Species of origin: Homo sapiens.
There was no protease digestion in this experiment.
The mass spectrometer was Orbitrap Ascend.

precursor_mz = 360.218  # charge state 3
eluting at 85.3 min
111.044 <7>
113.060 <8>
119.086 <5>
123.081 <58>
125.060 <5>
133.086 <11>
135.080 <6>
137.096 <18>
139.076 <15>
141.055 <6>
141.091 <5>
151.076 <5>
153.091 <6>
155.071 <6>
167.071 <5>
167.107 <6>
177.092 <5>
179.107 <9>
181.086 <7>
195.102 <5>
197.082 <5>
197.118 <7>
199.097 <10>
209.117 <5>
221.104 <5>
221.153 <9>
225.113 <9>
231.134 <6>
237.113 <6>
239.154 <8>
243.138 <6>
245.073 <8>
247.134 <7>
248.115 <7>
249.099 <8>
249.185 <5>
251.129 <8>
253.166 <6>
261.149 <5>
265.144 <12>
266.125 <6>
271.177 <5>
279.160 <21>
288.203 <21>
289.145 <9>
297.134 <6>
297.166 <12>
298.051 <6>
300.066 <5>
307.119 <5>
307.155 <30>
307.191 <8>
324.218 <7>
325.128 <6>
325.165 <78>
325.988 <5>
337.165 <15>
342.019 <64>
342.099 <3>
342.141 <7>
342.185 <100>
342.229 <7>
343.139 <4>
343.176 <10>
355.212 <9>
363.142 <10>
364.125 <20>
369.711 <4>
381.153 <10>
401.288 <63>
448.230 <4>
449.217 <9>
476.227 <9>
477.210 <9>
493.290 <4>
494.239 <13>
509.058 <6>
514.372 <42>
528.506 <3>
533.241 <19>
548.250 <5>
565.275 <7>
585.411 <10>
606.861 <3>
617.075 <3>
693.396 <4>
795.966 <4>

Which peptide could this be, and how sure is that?
QHDLALLRL
Confidence: very high, 99%

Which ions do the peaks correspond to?
b2-H2O: 248.12
b2-NH3: 249.10
b2: 266.13
y2-NH3: 271.18
y2: 288.20
b3-H2O: 363.14
b3-NH3: 364.13
b3: 381.15
y3: 401.29
b4-H2O: 476.23
b4-NH3: 477.21
b4: 494.24
y4: 514.37
b5-NH3: 548.25
b5: 565.28
y5: 585.41

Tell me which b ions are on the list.
b2, b3, b4 and b5.

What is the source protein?
Coagulation factor XII (F12, P00748), residues 459 to 467.